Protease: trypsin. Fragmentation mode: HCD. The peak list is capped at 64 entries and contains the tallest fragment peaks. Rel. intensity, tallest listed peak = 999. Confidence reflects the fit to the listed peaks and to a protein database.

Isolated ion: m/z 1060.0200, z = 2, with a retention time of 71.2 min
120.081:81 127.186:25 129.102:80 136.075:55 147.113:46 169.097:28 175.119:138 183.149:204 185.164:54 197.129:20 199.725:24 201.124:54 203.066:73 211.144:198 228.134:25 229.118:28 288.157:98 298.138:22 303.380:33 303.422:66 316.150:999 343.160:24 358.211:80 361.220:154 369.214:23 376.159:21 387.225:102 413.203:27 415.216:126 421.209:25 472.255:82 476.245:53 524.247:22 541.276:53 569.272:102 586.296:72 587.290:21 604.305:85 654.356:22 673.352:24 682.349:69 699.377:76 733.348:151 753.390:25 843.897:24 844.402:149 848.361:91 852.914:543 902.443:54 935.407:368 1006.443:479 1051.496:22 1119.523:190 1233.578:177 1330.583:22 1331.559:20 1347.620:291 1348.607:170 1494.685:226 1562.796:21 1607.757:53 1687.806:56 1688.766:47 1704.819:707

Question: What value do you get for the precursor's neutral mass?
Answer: 2118.025 Da, the result of (m/z minus 1.00728) times 2.

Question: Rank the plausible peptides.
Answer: SDLVPLFNNLASDEQDSVR (confident)

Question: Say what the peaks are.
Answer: 316.15 is b3, 1704.82 is y15, 852.91 is y15^2, 1006.44 is y9, 935.41 is y8, 1347.62 is y12, 1494.69 is y13, 183.15 is int. PL-CO, 211.14 is int. PL, 1119.52 is y10, 1233.58 is y11, 361.22 is y3, 733.35 is y6, 844.40 is y15-NH3^2, 175.12 is y1, 415.22 is b4, 387.23 is a4, 288.16 is a3, 604.31 is y5, 472.26 is int. PLFN, 120.08 is immonium F, 358.21 is int. PLF, 699.38 is int. PLFNNL, 203.07 is b2, 586.30 is y5-H2O, 1687.81 is y15-NH3, 902.44 is y16^2, 201.12 is int. DL-CO, 476.25 is y4, 1607.76 is y14, 229.12 is int. DL, 228.13 is int. NL, 843.90 is y15-H2O^2, 298.14 is b3-H2O, 1330.58 is y12-NH3, 1051.50 is precursor-NH3^2, 376.16 is int. FNN, 197.13 is int. VP